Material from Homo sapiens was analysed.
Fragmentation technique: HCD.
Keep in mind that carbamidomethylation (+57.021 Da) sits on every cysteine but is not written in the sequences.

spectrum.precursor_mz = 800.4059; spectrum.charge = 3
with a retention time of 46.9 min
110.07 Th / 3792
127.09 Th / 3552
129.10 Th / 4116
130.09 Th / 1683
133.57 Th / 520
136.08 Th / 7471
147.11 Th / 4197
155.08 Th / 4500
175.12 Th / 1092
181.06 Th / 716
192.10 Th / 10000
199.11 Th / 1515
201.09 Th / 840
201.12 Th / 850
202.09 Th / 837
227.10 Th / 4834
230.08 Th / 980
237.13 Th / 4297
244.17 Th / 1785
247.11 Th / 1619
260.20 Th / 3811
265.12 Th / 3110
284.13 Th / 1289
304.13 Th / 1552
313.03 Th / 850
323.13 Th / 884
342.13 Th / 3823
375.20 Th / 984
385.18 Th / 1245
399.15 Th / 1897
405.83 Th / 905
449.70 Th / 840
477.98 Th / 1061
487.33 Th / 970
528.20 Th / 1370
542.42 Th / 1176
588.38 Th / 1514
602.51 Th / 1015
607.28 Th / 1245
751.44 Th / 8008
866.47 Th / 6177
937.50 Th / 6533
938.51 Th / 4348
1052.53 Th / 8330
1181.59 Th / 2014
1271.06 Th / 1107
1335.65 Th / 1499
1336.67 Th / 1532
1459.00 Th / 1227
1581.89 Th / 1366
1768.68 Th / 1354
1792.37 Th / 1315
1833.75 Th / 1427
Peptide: PFSAKLRYTGPEDADYTNLIK (confidence 90%)
Mods: none; Chemical formula: C109H167N27O34; Calculated monoisotopic mass: 2398.2169 Da; Precursor mass error: -8.7 ppm; Explained intensity: 68%; Bond coverage: 10 of 20; Protein's organism: Homo sapiens; Neutral mass: 2398.196 Da; Residues whose order the peaks leave open: P1-T9, G10-P11, N18-L19
Assignments:
110.07 Th / 3792 "none"
127.09 Th / 3552 "int(GP-CO)"
129.10 Th / 4116 "y1-H2O"
130.09 Th / 1683 "y1-NH3"
133.57 Th / 520 "none"
136.08 Th / 7471 "immonium Y"
147.11 Th / 4197 "y1"
155.08 Th / 4500 "int(GP)"
175.12 Th / 1092 "none"
181.06 Th / 716 "none"
192.10 Th / 10000 "none"
199.11 Th / 1515 "int(PE-CO)"
201.09 Th / 840 "none"
201.12 Th / 850 "none"
202.09 Th / 837 "none"
227.10 Th / 4834 "int(PE)"
230.08 Th / 980 "none"
237.13 Th / 4297 "int(YT-CO)"
244.17 Th / 1785 "y4^2+"
247.11 Th / 1619 "int(YT-H2O)"
260.20 Th / 3811 "y2"
265.12 Th / 3110 "int(YT)"
284.13 Th / 1289 "int(GPE)"
304.13 Th / 1552 "none"
313.03 Th / 850 "none"
323.13 Th / 884 "none"
342.13 Th / 3823 "int(PED)"
375.20 Th / 984 "none"
385.18 Th / 1245 "int(TGPE)"
399.15 Th / 1897 "int(GPED)"
405.83 Th / 905 "none"
449.70 Th / 840 "none"
477.98 Th / 1061 "none"
487.33 Th / 970 "y4"
528.20 Th / 1370 "int(PEDAD)"
542.42 Th / 1176 "none"
588.38 Th / 1514 "y5"
602.51 Th / 1015 "none"
607.28 Th / 1245 "none"
751.44 Th / 8008 "y6"
866.47 Th / 6177 "y7"
937.50 Th / 6533 "y8"
938.51 Th / 4348 "none"
1052.53 Th / 8330 "y9"
1181.59 Th / 2014 "y10"
1271.06 Th / 1107 "none"
1335.65 Th / 1499 "y12"
1336.67 Th / 1532 "none"
1459.00 Th / 1227 "none"
1581.89 Th / 1366 "none"
1768.68 Th / 1354 "none"
1792.37 Th / 1315 "none"
1833.75 Th / 1427 "none"